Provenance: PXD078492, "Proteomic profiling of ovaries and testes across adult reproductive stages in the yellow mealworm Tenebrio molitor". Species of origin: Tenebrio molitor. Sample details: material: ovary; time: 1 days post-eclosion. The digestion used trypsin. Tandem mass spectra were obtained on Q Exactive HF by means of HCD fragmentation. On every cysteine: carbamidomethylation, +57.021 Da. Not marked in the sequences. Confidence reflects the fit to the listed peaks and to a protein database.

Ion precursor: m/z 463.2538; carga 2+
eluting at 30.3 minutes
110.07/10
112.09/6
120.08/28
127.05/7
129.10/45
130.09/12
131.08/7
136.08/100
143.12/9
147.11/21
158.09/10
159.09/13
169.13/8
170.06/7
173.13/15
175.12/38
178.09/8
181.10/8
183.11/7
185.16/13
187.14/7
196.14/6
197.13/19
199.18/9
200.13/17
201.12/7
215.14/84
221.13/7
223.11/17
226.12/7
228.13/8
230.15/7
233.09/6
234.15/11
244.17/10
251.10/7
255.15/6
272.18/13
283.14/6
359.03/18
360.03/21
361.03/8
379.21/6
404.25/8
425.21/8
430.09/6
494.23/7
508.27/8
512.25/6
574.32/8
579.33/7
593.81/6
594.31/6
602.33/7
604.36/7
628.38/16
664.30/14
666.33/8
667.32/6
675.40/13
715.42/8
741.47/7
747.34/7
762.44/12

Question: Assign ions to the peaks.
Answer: 136.08: immonium Y, 129.10: y1-H2O, 147.11: y1, 223.11: a2, 675.40: y7, 130.09: y1-NH3, 762.44: y8, 234.15: y2, 404.25: y4, 604.36: y6, 251.10: b2, 233.09: b2-H2O

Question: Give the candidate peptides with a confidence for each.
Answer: {"YSATVGISK": "99%"}

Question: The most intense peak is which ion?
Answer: The m/z 136.08 peak is immonium Y, meaning the immonium ion of tyrosine.

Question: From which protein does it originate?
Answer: Vitellogenin (GEV33_007113, A0A8J6HJW5), residues 1243 to 1251 (shared; other genes: 1).

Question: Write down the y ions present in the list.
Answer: y1, y2, y4, y6, y7 and y8.